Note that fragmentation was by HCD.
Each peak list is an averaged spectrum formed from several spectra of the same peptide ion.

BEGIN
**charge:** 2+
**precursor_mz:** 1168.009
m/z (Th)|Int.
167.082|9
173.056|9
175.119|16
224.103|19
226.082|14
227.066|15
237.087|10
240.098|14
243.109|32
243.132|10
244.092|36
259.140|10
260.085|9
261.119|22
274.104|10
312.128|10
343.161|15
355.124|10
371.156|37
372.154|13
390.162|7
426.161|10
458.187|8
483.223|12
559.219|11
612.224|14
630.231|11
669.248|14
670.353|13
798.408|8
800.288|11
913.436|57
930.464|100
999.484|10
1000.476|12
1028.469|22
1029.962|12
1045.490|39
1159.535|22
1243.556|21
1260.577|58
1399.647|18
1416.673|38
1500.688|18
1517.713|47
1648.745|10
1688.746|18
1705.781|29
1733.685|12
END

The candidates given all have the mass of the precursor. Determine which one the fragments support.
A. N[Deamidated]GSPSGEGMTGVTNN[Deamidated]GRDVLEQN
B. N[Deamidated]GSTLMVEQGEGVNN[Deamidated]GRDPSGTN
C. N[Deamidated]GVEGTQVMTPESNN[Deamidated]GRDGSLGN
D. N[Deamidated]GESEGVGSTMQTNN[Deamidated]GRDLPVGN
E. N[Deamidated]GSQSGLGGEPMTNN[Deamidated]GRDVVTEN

The answer is A.

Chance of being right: 99%
Fragment ions: y2 261.119; y3 390.162; y8 930.464; y9 1045.490; y10 1159.535; y11 1260.577; y13 1416.673; y14 1517.713; y15 1648.745; y16 1705.781; b2 173.056; b3 260.085; b7 630.231; b18 1733.685; y2-H2O 243.109; y2-NH3 244.092; y3-H2O 372.154; y8-NH3 913.436; y9-NH3 1028.469; y11-NH3 1243.556; y13-NH3 1399.647; y14-NH3 1500.688; y16-NH3 1688.746; y20-NH3²⁺ 1029.962; b5-H2O 426.161; b7-H2O 612.224; b8-H2O 669.248; b9-H2O 800.288; int LE 243.132; int SGE 274.104; int PSGE 371.156; int PSGEGM 559.219